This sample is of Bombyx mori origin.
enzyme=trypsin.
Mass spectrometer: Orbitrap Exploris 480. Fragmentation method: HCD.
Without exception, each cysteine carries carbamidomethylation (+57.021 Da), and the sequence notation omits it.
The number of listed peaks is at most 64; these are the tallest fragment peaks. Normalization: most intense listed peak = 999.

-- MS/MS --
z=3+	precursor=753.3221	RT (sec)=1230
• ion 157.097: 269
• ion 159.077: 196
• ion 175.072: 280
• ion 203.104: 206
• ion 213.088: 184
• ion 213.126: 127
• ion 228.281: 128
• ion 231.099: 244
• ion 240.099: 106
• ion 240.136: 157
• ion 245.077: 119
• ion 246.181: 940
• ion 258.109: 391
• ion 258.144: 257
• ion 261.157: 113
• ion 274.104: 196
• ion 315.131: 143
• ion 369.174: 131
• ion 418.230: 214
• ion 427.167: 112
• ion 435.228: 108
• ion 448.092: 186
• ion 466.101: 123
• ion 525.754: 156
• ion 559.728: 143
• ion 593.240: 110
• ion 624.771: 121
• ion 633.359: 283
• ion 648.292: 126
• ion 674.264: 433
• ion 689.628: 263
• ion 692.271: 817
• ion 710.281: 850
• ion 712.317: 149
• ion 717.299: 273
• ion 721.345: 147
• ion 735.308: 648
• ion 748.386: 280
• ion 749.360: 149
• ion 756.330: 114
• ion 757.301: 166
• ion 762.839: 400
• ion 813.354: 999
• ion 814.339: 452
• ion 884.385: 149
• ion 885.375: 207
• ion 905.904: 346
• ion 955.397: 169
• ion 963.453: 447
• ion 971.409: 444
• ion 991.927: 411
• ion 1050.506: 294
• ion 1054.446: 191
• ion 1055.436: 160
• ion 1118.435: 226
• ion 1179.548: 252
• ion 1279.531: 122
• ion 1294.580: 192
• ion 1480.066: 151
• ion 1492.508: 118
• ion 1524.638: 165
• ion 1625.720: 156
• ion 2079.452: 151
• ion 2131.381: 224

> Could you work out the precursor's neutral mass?
2256.944 Da, from (m/z − 1.00728) × 3.

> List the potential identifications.
* SSTGDGQTTEDESSQDSKGDVK [99%]

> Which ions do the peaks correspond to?
175.072	b2
246.181	y2
258.109	b3-H2O
274.104	TGD internal
315.131	b4-H2O
418.230	y4
525.754	y10++
633.359	y6
712.317	y13++
748.386	y7
762.839	y14++
813.354	y15++
905.904	y17++
991.927	y19++
1050.506	y10
1179.548	y11
1294.580	y12
1625.720	y15

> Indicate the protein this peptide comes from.
Protein DEK (A0A8R2HLC8), residues 20 to 41.

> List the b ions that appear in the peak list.
b2.